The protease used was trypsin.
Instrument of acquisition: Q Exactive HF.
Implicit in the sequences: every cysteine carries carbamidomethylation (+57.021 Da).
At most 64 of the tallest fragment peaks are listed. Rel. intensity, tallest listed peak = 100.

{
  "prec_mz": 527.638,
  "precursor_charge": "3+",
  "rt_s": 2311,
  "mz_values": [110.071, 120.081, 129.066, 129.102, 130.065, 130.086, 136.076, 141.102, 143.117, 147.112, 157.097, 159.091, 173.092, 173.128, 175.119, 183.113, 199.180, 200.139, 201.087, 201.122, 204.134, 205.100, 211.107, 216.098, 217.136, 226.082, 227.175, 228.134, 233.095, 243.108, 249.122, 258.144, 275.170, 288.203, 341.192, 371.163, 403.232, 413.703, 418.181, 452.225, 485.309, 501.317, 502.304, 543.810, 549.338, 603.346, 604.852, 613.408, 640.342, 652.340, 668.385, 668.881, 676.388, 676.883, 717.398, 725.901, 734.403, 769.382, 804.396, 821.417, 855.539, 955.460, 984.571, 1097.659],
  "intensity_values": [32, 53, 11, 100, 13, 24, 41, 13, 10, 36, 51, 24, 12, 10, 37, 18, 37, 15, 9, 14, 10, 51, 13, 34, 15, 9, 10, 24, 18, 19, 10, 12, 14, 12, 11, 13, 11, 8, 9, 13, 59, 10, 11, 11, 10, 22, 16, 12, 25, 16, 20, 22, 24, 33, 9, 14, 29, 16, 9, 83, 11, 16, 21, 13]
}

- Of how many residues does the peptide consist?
  A total of 13 residues.

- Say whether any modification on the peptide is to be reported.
  No, none to report.

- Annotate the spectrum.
  147.112: y1, 275.170: y2, 485.309: y4, 613.408: y5, 855.539: y7, 984.571: y8, 1097.659: y9, 549.338: y9(2+), 734.403: y12(2+), 228.134: b2, 129.102: y1-H2O, 130.086: y1-NH3, 258.144: y2-NH3, 604.852: y10-NH3(2+), 668.385: y11-H2O(2+), 668.881: y11-NH3(2+), 725.901: y12-NH3(2+), 211.107: b2-NH3, 200.139: a2

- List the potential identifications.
  INQQIEELKPIQK
Probability correct: 0.99
Could also be: n/a

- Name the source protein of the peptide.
  Microtubule-actin cross-linking factor 1 (A0A7M7Q4I4), residues 4906 to 4918.

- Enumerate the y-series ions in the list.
  y1, y2, y4, y5, y7, y8, y9 and y12.